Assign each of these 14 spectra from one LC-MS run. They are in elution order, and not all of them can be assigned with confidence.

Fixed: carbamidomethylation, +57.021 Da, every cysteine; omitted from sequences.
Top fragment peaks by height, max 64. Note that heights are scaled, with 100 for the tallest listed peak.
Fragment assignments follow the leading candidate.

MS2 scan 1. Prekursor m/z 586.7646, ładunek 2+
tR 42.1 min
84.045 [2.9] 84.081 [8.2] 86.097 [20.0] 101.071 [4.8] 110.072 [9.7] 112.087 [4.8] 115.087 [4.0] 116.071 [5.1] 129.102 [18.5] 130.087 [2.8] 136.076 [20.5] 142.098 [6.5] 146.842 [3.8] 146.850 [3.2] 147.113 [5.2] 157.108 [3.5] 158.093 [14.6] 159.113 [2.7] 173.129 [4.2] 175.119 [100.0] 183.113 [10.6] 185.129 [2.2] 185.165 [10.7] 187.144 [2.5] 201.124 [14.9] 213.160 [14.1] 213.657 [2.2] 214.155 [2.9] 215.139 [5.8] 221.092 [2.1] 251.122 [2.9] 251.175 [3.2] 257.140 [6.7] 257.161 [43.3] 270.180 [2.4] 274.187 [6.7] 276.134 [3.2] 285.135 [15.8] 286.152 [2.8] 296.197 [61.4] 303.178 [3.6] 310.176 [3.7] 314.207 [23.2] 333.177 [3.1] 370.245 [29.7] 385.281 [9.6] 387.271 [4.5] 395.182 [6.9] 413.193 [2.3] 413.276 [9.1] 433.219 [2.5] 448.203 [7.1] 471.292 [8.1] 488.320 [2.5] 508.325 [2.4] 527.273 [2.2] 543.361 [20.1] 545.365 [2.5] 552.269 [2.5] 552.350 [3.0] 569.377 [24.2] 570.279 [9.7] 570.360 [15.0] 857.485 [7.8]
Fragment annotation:
147.11  y1 +K
333.18  y3 +GE
448.20  y4 +D
221.09  b2 +YG
129.10  y1-18
130.09  y1-17
84.05  imm E-18
84.08  imm K-17
101.07  imm Q
136.08  imm Y
Call: YGQYNVDGEK (0.90)
Chemical formula: C51H73N13O19 | Precursor mass error: +0.1 ppm | Explained intensity: 11% | Bond coverage: 4 of 9 | Taxon: Staphylococcus aureus | Observed mass: 1171.515 Da

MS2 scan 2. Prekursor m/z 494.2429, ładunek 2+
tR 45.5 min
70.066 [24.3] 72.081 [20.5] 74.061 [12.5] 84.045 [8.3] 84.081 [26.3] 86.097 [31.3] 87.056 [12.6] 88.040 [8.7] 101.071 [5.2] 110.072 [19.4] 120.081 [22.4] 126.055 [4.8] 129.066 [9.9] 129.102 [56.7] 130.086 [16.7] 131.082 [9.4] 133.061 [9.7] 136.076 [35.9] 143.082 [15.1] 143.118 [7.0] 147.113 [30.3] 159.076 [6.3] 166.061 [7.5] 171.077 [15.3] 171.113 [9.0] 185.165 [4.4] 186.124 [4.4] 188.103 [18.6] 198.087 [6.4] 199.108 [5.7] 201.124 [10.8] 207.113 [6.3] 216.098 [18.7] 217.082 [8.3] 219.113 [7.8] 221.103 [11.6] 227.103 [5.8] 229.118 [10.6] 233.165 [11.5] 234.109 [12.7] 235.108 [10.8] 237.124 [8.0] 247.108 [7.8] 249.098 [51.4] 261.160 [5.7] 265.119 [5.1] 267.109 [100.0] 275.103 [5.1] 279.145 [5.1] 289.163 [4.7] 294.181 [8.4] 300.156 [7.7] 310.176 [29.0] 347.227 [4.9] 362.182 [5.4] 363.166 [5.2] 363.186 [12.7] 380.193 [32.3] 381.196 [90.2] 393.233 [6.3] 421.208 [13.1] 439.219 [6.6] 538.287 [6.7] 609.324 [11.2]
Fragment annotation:
147.11  y1 +K
310.18  y2 +Y
439.22  y3 +E
538.29  y4 +V
609.32  y5 +A
216.10  b2 +NT
129.10  y1-18
130.09  y1-17
421.21  y3-18
198.09  b2-18
87.06  a1
188.10  a2
300.16  internal AVE
72.08  imm V
74.06  imm T
84.05  imm E-18
84.08  imm K-17
136.08  imm Y
Call: NTYAVEYK (0.99)
Chemical formula: C45H66N10O15 | Precursor mass error: +0.3 ppm | Explained intensity: 33% | Bond coverage: 6 of 7 | Taxon: Staphylococcus aureus | Observed mass: 986.471 Da

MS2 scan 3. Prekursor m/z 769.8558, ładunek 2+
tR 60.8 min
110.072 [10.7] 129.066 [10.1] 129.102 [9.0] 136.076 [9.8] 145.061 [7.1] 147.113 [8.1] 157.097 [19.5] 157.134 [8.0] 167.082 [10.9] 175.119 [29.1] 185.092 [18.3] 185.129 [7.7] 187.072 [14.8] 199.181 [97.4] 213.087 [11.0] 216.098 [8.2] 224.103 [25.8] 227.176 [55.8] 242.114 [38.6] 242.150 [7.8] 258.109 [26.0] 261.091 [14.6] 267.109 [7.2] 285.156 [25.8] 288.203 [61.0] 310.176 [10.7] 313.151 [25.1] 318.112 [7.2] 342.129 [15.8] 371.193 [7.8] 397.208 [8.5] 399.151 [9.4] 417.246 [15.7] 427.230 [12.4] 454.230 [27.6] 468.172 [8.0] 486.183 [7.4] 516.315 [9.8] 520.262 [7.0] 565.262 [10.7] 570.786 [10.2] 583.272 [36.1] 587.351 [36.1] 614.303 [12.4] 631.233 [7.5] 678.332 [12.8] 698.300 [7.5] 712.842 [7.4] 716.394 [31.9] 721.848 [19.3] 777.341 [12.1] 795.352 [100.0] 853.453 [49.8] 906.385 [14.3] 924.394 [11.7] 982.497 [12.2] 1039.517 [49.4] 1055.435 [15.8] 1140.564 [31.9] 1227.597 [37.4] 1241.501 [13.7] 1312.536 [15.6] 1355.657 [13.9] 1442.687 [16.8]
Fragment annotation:
147.11  y1 +K
310.18  y2 +Y
397.21  y3 +S
454.23  y4 +G
583.27  y5 +E
698.30  y6 +D
795.35  y7 +P
924.39  y8 +E
1055.44  y9 +M
1241.50  y11 +GE
1312.54  y12 +A
227.18  b2 +IL
129.10  y1-18
565.26  y5-18
777.34  y7-18
906.39  y8-18
199.18  a2
242.15  internal LAG
258.11  internal AGE
318.11  internal GEM
342.13  internal EPD
371.19  internal LAGE
399.15  internal PDEG
486.18  internal PDEGS
136.08  imm Y
Call: ILAGEMEPDEGSYK (0.99)
Chemical formula: C66H103N15O25S | Precursor mass error: +0.0 ppm | Explained intensity: 42% | Bond coverage: 11 of 13 | Observed mass: 1537.697 Da

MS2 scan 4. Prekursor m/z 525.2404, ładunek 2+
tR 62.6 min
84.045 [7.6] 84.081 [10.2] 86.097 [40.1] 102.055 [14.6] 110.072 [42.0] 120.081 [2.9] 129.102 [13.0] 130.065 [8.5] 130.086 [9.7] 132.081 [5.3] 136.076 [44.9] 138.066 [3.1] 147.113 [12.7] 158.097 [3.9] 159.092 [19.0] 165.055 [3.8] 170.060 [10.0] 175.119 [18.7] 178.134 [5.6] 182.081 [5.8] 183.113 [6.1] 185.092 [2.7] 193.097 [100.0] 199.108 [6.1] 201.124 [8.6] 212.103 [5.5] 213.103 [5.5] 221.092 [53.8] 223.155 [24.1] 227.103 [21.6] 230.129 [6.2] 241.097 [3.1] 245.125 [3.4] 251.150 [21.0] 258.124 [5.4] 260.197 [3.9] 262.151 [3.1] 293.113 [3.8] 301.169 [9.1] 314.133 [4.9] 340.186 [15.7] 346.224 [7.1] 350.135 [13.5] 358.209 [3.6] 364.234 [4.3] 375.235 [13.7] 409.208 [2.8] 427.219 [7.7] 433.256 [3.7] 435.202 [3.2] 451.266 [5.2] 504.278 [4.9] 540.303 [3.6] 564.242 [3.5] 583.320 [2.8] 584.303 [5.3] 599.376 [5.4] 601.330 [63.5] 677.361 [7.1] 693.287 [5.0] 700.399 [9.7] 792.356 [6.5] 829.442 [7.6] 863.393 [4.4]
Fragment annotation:
175.12  y1 +R
435.20  y3 +ME
564.24  y4 +E
693.29  y5 +E
792.36  y6 +V
863.39  y7 +A
258.12  b2 +WA
230.13  a2
84.05  imm E-18
102.06  imm E
159.09  imm W
Call: WAVEEMER (0.90)
Chemical formula: C45H68N12O15S | Precursor mass error: +1.4 ppm | Explained intensity: 12% | Bond coverage: 6 of 7 | Observed mass: 1048.466 Da
Another precursor seems to contribute: GYEVPELSR [z=2] - b2 221.09, y2 262.15, b3 350.14, y3 375.24, y4 504.28, y5 601.33, y6 700.40, y7 829.44

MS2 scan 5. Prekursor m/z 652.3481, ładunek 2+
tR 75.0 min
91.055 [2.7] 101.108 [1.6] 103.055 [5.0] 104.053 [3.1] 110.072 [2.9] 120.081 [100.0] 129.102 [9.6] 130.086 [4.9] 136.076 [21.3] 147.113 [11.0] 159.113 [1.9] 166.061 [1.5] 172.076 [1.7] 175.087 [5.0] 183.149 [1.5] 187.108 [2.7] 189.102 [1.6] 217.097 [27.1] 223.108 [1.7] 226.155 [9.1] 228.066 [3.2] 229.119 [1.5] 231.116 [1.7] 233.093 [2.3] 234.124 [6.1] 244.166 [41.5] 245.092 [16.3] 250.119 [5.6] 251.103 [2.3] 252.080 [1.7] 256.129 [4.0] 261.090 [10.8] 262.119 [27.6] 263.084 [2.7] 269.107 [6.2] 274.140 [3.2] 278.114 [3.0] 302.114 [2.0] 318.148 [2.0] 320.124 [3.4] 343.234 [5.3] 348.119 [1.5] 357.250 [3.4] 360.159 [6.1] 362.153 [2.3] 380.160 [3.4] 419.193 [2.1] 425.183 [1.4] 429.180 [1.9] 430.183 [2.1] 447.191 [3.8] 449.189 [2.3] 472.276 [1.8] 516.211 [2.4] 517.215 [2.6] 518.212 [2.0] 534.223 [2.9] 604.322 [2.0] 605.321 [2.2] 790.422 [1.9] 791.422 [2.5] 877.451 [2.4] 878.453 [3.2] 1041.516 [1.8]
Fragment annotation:
147.11  y1 +K
357.25  y3 +PI
269.11  b2 +MH
129.10  y1-18
130.09  y1-17
101.11  imm K
104.05  imm M
110.07  imm H
120.08  imm F
136.08  imm Y
Call: MHFGLYPTPIK (0.75); else MHFGLYPTIPK (0.10); else none of these (0.15)
Two adjacent residues could be the other way round.
Observed mass: 1302.682 Da

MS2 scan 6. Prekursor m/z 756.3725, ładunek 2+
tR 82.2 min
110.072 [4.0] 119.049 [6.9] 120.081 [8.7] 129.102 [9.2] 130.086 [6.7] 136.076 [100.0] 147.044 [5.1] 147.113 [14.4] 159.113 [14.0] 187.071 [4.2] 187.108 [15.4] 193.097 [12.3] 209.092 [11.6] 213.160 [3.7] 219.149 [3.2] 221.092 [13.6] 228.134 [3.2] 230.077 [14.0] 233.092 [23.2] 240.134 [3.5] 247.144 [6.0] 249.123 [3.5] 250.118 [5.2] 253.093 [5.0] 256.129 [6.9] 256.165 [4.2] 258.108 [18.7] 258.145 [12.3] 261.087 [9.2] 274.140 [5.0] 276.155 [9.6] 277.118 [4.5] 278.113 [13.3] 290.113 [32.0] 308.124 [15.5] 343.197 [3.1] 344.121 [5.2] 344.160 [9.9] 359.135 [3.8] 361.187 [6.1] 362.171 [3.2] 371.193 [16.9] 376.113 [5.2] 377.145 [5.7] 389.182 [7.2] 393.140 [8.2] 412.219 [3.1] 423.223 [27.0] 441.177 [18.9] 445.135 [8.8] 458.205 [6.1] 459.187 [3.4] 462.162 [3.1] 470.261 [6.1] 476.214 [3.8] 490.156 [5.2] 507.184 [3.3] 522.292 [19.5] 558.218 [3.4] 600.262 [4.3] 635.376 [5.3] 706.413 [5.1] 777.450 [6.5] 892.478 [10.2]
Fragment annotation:
147.11  y1 +K
276.16  y2 +E
423.22  y3 +F
522.29  y4 +V
635.38  y5 +I
706.41  y6 +A
777.45  y7 +A
892.48  y8 +D
278.11  b2 +YN
393.14  b3 +D
507.18  b4 +N
129.10  y1-18
130.09  y1-17
258.15  y2-18
261.09  b2-17
376.11  b3-17
490.16  b4-17
250.12  a2
187.07  internal DA
213.16  internal IV
219.15  internal VF-28
228.13  internal NI
230.08  internal ND
247.14  internal VF
249.12  internal FE-28
256.17  internal AAI
258.11  internal DAA
277.12  internal FE
344.12  internal NDN
371.19  internal IDAA
120.08  imm F
136.08  imm Y
Call: YNDNIDAAIVFEK (0.99)
Chemical formula: C68H102N16O23 | Precursor mass error: +0.0 ppm | Explained intensity: 58% | Bond coverage: 11 of 12 | Taxon: Staphylococcus aureus | Observed mass: 1510.730 Da

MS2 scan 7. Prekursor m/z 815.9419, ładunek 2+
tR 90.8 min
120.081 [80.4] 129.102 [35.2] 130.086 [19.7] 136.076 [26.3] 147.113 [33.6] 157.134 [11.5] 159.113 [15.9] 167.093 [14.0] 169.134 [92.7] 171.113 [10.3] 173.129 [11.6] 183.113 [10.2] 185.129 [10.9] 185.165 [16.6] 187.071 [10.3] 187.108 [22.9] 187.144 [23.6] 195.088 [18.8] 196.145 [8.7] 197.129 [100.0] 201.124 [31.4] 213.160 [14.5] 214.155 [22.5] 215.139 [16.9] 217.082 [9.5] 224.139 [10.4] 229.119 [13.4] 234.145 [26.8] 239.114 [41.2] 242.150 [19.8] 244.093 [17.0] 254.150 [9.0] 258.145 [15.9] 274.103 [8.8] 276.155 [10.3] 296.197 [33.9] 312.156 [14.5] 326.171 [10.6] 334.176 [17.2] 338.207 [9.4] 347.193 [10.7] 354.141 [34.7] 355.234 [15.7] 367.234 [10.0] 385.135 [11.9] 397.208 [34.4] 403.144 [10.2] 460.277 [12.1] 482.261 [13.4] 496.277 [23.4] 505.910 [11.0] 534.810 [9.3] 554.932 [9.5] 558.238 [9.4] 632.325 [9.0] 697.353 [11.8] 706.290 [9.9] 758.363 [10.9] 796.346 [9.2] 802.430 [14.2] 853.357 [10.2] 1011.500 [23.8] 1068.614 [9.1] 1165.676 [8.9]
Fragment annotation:
147.11  y1 +K
276.16  y2 +E
632.33  y5 +QDL
802.43  y7 +AV
242.15  b2 +QL
355.23  b3 +L
129.10  y1-18
130.09  y1-17
258.15  y2-18
224.14  b2-18
338.21  b3-17
214.16  a2
Call: QLLVDM[Oxidation]IAVQDLEK (0.90)
Chemical formula: C71H123N17O24S | Precursor mass error: +2.8 ppm | Explained intensity: 17% | Bond coverage: 6 of 13 | Taxon: Staphylococcus aureus | Observed mass: 1629.869 Da

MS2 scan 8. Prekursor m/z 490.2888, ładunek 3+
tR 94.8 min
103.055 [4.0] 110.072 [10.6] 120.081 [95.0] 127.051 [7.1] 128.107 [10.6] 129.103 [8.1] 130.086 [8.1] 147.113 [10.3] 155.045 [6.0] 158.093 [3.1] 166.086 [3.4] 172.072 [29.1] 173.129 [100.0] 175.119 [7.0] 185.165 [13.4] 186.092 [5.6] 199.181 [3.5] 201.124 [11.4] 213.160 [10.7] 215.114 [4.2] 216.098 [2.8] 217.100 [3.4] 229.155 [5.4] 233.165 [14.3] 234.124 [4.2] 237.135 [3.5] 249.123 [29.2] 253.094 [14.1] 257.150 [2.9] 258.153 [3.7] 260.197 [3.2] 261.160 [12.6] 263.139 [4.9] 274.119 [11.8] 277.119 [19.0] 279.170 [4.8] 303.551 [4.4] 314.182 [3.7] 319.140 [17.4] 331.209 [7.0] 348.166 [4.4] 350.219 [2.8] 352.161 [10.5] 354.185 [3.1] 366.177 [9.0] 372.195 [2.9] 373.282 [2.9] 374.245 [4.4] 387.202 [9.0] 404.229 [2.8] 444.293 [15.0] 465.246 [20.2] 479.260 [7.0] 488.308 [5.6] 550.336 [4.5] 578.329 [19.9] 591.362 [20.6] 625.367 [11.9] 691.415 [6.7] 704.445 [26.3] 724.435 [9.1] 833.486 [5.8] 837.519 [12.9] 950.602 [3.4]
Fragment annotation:
147.11  y1 +K
260.20  y2 +I
373.28  y3 +I
488.31  y4 +D
625.37  y5 +H
724.44  y6 +V
837.52  y7 +L
950.60  y8 +I
691.42  y12^2+
201.12  b2 +SL
129.10  y1-18
130.09  y1-17
173.13  a2
319.14  internal GNF
350.22  internal LVH
352.16  internal VHD
366.18  internal HDI
374.25  internal FIL
465.25  internal LVHD
479.26  internal HDII
110.07  imm H
120.08  imm F
Call: SLGNFILVHDIIK (0.99)
Chemical formula: C69H113N17O18 | Precursor mass error: -0.3 ppm | Explained intensity: 50% | Bond coverage: 10 of 12 | Taxon: Staphylococcus aureus | Observed mass: 1467.845 Da
Another precursor seems to contribute: FELFIVGR [z=2] - y1 175.12, b2 277.12, y3 331.21, y4 444.29, y5 591.36, y6 704.45, y7 833.49

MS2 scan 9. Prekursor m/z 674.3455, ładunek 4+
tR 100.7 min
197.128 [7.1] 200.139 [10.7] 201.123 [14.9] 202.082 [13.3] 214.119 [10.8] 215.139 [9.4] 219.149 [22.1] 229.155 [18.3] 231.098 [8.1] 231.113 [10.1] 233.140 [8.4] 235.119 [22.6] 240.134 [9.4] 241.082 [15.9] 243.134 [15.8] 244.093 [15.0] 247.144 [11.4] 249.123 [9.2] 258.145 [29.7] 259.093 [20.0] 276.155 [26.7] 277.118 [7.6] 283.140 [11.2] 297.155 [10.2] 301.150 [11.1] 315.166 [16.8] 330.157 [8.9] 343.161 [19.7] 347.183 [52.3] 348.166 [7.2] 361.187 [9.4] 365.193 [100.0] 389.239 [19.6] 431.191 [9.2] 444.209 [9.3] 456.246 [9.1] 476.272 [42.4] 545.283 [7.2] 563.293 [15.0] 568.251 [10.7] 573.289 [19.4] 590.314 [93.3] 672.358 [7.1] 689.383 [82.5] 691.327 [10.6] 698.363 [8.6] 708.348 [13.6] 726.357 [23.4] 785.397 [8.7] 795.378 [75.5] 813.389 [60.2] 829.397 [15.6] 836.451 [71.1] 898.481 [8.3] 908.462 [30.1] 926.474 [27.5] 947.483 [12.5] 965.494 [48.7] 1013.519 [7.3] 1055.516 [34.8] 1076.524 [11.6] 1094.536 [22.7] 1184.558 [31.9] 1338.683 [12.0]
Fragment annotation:
829.40  y7
1013.52  y9 +AL
1338.68  y12 +PVE
244.09  b2 +NE
343.16  b3 +V
456.25  b4 +I
315.17  a3
Call: NEVIIIATGMQGEPVEALSQMAQHK (0.90)
Chemical formula: C115H192N32O38S2 | Precursor mass error: +0.5 ppm | Explained intensity: 7% | Bond coverage: 6 of 24 | Taxon: Staphylococcus aureus | Observed mass: 2693.353 Da

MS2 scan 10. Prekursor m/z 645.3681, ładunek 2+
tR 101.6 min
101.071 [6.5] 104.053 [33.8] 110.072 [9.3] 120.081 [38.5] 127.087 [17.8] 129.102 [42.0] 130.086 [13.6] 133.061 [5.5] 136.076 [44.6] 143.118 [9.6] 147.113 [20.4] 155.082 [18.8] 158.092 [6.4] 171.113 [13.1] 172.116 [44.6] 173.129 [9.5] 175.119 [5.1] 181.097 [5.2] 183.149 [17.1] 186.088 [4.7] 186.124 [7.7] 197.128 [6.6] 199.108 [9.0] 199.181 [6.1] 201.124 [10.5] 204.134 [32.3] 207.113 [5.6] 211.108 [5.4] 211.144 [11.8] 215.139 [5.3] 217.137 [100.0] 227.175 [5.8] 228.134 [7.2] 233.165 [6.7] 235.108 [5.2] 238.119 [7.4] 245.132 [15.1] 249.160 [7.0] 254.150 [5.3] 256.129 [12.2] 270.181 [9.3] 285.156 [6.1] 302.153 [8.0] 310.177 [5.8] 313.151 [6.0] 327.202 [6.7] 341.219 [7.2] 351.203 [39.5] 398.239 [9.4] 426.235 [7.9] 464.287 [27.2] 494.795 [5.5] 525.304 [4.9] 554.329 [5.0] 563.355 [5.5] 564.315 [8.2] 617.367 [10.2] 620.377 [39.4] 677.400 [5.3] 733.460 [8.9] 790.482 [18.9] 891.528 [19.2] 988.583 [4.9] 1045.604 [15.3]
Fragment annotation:
147.11  y1 +K
204.13  y2 +G
351.20  y3 +F
464.29  y4 +L
563.36  y5 +V
620.38  y6 +G
733.46  y7 +I
790.48  y8 +G
891.53  y9 +T
988.58  y10 +P
494.80  y10^2+
1045.60  y11 +G
245.13  b2 +ML
302.15  b3 +G
129.10  y1-18
130.09  y1-17
186.12  y2-18
217.14  a2
127.09  internal GP-28
143.12  internal LG-28
155.08  internal GP
171.11  internal LG
181.10  internal PT-18
199.11  internal PT
228.13  internal GIG
238.12  internal GPT-18
256.13  internal GPT
270.18  internal IGV
313.15  internal GPTG
327.20  internal GIGV
426.24  internal PTGIG
525.30  internal PTGIGV
104.05  imm M
120.08  imm F
Call: MLGPTGIGVLFGK (0.99)
Chemical formula: C60H100N14O15S | Precursor mass error: +0.2 ppm | Explained intensity: 68% | Bond coverage: 11 of 12 | Taxon: Staphylococcus aureus | Observed mass: 1288.722 Da

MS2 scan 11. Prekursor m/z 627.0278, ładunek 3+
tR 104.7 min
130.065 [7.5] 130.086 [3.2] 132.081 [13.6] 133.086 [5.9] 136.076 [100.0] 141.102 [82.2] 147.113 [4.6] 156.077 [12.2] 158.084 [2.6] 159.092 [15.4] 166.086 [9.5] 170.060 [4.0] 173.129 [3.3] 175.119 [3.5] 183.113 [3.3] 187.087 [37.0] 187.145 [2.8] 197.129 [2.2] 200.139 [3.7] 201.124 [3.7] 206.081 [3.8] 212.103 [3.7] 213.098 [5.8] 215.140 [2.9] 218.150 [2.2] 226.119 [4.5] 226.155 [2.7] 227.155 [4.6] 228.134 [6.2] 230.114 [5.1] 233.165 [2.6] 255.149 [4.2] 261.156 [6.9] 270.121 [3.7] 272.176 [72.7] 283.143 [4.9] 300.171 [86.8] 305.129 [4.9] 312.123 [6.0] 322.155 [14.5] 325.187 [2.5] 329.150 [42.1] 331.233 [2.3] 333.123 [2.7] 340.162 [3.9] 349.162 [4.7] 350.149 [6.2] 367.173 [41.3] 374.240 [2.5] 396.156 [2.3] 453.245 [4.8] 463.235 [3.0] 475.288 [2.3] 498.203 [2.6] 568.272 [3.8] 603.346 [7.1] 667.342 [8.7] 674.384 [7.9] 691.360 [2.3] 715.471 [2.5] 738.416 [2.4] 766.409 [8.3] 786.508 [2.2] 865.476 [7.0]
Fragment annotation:
147.11  y1 +K
261.16  y2 +N
374.24  y3 +L
475.29  y4 +T
603.35  y6 +GA
674.38  y7 +A
197.13  b2 +VP
325.19  b3 +Q
667.34  b6 +NID
766.41  b7 +V
865.48  b8 +V
130.09  y1-17
738.42  a7
Call: VPQNIDVVINLAGATLNK (0.90)
Chemical formula: C83H143N23O26 | Precursor mass error: +2.2 ppm | Explained intensity: 9% | Bond coverage: 11 of 17 | Taxon: Staphylococcus aureus | Observed mass: 1878.062 Da

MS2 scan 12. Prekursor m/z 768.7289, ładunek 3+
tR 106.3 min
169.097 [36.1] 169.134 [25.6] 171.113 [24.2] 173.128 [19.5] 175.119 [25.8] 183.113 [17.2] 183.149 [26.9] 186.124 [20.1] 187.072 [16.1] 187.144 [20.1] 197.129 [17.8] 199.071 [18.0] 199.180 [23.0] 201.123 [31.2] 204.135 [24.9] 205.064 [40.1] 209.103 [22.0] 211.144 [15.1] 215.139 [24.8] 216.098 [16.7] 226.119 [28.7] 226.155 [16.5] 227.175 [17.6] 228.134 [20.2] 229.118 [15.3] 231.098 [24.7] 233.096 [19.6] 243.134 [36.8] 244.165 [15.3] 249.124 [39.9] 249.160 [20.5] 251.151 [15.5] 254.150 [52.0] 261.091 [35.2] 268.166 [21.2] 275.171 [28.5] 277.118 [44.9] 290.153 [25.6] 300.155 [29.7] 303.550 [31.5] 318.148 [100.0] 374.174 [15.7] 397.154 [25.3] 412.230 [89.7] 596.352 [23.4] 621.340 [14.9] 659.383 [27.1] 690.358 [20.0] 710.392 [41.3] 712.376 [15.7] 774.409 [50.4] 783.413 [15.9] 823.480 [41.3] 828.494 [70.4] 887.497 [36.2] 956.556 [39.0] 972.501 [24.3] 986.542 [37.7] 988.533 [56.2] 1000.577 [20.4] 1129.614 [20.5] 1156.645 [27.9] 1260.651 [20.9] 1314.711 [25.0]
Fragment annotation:
204.14  y2 +GK
275.17  y3 +A
412.23  y4 +H
596.35  y6 +AI
710.39  y7 +N
823.48  y8 +L
986.54  y9 +Y
1156.65  y11 +GL
1314.71  y13 +SA
205.06  b2 +M[Oxidation]G
318.15  b3 +I
186.12  y2-18
254.15  b3-64
712.38  b7-18
290.15  a3
216.10  internal SAG
300.16  internal GIE
374.17  internal IEM
Call: M[Oxidation]GILGIEMESAGLYLNAIHAGK (0.99)
Chemical formula: C101H166N26O31S2 | Precursor mass error: -0.2 ppm | Explained intensity: 35% | Bond coverage: 11 of 21 | Observed mass: 2303.165 Da

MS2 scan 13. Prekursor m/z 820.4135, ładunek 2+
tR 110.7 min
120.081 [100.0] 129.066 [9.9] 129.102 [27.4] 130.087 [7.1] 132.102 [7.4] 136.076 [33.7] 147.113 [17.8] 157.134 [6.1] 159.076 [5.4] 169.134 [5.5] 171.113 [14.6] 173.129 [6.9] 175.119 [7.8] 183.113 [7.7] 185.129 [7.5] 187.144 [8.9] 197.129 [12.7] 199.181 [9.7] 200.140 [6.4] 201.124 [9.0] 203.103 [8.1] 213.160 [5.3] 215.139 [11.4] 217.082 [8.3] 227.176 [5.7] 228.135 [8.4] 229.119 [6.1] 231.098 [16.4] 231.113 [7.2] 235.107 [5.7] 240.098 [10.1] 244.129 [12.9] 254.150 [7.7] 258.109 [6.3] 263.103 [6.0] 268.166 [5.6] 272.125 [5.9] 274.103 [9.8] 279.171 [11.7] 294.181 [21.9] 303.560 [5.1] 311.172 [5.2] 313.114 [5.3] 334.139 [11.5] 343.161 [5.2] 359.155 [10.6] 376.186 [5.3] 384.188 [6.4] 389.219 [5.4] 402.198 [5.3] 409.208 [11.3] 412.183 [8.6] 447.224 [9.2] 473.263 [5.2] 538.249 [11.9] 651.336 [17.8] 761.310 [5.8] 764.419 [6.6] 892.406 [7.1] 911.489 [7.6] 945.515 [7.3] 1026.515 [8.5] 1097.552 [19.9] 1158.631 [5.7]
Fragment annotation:
147.11  y1 +K
294.18  y2 +F
409.21  y3 +D
538.25  y4 +E
651.34  y5 +L
764.42  y6 +I
911.49  y7 +F
1026.52  y8 +D
1097.55  y9 +A
171.11  b2 +IG
129.10  y1-18
130.09  y1-17
254.15  b3-18
228.14  internal GVA
272.13  internal DGV
274.10  internal GTD
334.14  internal ADF
343.16  internal DGVA
376.19  internal DFI
447.22  internal ADFI
120.08  imm F
Call: IGTDGVADFILEDFK (0.99)
Chemical formula: C75H114N16O25 | Precursor mass error: -1.0 ppm | Explained intensity: 49% | Bond coverage: 10 of 14 | Observed mass: 1638.812 Da

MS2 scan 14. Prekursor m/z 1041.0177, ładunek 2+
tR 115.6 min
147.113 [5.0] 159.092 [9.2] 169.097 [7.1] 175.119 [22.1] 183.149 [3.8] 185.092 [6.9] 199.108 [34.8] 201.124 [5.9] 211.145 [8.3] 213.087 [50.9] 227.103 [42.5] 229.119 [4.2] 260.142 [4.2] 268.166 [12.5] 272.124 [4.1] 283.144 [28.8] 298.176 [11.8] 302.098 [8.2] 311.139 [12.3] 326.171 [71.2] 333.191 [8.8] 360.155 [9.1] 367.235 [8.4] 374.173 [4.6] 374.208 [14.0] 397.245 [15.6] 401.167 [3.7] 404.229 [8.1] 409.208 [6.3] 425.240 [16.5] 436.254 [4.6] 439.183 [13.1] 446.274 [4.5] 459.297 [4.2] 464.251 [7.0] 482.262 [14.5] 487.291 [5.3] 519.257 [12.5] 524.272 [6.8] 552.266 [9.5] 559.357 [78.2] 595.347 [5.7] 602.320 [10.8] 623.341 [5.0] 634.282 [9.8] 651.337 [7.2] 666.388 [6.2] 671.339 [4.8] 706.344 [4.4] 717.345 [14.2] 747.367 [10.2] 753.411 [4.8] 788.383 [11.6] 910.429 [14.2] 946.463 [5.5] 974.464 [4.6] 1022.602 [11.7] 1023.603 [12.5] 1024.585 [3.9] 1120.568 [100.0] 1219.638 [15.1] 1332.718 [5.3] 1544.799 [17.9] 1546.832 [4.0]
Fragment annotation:
147.11  y1 +K
333.19  y2 +W
404.23  y3 +A
519.26  y4 +D
747.37  y6 +ID
910.43  y7 +Y
1120.57  y9 +PL
1219.64  y10 +V
1332.72  y11 +I
1544.80  y13 +PD
311.14  b2 +YF
634.28  b5 +PEP
283.14  a2
302.10  internal DDA
326.17  internal PDI
374.17  internal FPE
374.21  internal PLY
425.24  internal PDIV
439.18  internal PEPD
487.29  internal PLYI
552.27  internal PEPDI
602.32  internal PLYID
651.34  internal PEPDIV
717.35  internal PLYIDD
159.09  imm W
Call: YFPEPDIVPLYIDDAWK (0.99)
Chemical formula: C102H141N19O28 | Precursor mass error: +0.7 ppm | Explained intensity: 48% | Bond coverage: 12 of 16 | Taxon: Staphylococcus aureus | Observed mass: 2080.021 Da

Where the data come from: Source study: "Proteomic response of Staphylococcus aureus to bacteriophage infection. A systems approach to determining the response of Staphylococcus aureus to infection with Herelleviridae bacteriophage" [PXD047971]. The sample under study is from Staphylococcus aureus. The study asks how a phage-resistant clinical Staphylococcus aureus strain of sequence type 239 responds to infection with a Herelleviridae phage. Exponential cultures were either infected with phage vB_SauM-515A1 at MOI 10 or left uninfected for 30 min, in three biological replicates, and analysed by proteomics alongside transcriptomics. Experimental condition: strain: SA191REV (sequence type 239); material: cells; medium: LB. Protease: trypsin. Acquisition was done on Q Exactive HF.